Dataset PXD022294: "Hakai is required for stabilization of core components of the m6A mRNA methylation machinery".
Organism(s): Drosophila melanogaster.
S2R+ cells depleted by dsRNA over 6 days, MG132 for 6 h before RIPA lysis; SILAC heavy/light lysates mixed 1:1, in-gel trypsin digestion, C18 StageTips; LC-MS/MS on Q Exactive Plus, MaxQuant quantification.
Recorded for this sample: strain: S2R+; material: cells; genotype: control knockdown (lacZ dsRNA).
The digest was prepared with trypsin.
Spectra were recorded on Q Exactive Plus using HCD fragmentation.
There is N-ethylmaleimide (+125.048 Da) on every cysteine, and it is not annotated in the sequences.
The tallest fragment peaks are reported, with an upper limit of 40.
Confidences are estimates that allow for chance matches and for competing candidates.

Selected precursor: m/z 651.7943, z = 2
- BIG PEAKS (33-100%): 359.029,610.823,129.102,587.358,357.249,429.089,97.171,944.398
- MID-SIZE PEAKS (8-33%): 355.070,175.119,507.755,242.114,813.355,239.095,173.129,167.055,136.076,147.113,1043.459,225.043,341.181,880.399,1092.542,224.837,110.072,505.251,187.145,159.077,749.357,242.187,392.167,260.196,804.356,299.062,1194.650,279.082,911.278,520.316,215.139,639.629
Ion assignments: 136.076 [Y immonium], 159.077 [b(2)], 175.119 [y(1)], 242.114 [b(3)-H2O], 341.181 [b(4)-H2O], 749.357 [y(6)-CH4SO], 813.355 [y(6)], 880.399 [y(7)-CH4SO], 944.398 [y(7)], 1043.459 [y(8)]
Proposed peptides:
  ASTVMYEQAM[Oxidation]R, probability 75%
  ASTVM[Oxidation]YEQAMR, probability 20%
Protein's organism: Drosophila melanogaster
Precursor neutral mass: 1301.574 Da